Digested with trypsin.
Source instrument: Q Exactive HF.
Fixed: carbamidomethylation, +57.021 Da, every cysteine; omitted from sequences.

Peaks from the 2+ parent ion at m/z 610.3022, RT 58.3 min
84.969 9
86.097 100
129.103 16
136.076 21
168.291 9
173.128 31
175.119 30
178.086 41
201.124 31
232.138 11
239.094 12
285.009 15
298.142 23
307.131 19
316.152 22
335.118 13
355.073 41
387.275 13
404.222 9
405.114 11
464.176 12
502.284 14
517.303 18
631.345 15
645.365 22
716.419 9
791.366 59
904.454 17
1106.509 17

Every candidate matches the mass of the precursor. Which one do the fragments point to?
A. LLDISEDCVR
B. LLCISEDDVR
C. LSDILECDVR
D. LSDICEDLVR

D, LSDICEDLVR. Counting the matched b and y ions gives 2 for A, 2 for B, 6 for C and 8 for D.

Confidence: high
Fragment assignments: y_1 175.119, y_3 387.275, y_5 631.345, y_6 791.366, y_7 904.454, y_9 1106.509, b_2 201.124, b_3 316.152, b_3-H2O 298.142, a_2 173.128, imm L/I 86.097